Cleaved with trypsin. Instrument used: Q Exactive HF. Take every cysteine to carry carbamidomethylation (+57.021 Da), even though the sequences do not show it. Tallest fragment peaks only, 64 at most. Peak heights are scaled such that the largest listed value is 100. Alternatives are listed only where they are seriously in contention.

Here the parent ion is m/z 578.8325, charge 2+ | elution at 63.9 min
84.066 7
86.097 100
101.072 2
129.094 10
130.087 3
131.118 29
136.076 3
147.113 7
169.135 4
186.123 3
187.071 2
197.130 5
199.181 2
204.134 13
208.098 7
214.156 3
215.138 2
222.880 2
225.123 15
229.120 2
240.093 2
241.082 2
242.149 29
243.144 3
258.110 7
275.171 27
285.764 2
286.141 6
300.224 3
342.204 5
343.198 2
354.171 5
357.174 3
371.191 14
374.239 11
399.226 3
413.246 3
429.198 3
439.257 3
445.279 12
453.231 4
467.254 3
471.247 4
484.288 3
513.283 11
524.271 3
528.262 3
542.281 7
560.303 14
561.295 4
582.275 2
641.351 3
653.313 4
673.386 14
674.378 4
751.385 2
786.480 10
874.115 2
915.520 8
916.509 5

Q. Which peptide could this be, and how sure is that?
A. IQELLDAVAGK
Confidence: 99%

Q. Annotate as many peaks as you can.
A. 86.097 imm L/I, 101.072 imm Q, 130.087 y1-NH3, 147.113 y1, 186.123 y2-H2O, 187.071 DA internal, 204.134 y2, 214.156 a2, 225.123 b2-NH3, 229.120 LD internal, 242.149 b2, 258.110 QE internal, 275.171 y3, 286.141 DAV internal, 342.204 LLD internal, 343.198 a3, 357.174 DAVA internal, 371.191 b3, 374.239 y4, 399.226 LDAV internal, 445.279 y5, 467.254 b4-NH3, 471.247 ELLD internal, 513.283 y10-H2O 2+, 560.303 y6, 673.386 y7, 915.520 y9

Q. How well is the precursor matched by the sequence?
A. Error in ppm: +0.4 (calculated m/z 578.8322).

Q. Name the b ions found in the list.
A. b2 and b3.

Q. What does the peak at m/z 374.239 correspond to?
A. That's y4 at m/z 374.239, in other words the last 4 residues (VAGK), charge 1+.

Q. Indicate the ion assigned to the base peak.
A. Peak m/z 86.097 -> imm L/I: the immonium ion of leucine or isoleucine.